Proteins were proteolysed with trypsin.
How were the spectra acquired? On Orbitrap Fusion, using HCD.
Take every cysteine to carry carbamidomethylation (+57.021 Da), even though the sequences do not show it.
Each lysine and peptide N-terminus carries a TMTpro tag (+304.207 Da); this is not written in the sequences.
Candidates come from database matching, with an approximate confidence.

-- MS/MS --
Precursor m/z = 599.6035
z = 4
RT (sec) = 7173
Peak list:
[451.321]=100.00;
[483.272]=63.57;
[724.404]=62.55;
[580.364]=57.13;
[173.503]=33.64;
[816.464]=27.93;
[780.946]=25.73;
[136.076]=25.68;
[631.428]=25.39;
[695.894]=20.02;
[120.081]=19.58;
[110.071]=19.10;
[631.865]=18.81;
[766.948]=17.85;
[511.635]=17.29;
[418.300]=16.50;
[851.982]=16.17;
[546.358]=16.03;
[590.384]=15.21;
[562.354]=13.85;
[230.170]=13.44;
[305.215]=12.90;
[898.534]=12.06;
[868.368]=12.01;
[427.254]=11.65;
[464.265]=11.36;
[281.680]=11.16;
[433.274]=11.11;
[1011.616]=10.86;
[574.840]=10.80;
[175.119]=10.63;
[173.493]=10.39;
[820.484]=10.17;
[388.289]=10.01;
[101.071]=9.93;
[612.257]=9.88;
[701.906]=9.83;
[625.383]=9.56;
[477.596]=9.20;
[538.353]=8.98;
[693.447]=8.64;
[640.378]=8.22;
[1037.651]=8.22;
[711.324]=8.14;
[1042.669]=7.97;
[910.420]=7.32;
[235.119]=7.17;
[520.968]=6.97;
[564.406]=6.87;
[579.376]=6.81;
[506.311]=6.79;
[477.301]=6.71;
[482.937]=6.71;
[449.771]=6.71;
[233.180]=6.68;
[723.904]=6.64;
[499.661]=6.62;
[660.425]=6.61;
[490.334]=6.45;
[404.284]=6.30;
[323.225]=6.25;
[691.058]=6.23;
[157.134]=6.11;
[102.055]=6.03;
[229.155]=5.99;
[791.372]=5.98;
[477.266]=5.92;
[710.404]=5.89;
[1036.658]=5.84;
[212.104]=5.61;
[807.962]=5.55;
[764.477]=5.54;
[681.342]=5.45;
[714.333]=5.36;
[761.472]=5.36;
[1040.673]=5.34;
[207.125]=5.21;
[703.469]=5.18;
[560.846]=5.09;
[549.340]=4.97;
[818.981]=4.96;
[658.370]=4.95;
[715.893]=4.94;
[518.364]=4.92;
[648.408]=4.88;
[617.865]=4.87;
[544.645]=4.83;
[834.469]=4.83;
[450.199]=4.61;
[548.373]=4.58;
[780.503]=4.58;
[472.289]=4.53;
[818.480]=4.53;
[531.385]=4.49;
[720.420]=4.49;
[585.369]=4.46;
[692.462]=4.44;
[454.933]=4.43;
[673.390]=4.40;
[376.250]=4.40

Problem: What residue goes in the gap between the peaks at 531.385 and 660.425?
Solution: The interval measures 129.040 and matches glutamate (E), residue mass 129.043.

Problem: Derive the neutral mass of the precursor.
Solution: 2394.385 Da, obtained as 4 × (m/z − 1.00728).

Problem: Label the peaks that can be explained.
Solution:
451.32  y1
483.27  b10^3
724.40  b10^2
580.36  y2
816.46  b12^2
780.95  b11^2
695.89  b9^2
110.07  imm H
631.87  b8^2
418.30  b1
851.98  b13^2
562.35  y2-H2O
305.22  tag ion
898.53  b5
464.27  b9^3
281.68  y2-H2O^2
1011.62  b6
574.84  b7^2
101.07  imm Q
693.45  y3
520.97  b11^3
506.31  b6^2
449.77  b5^2
660.43  b3
102.06  imm E
761.47  b4
715.89  b10-NH3^2
544.65  b12^3
531.39  b2

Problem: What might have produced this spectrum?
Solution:
1. LLETHIHNQGLAAIEK (prob. 99%)

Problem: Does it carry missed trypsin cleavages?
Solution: No site was missed.

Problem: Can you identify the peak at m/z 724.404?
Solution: Assignment for m/z 724.404: b10^2, i.e. the first 10 residues (LLETHIHNQG), charge 2+.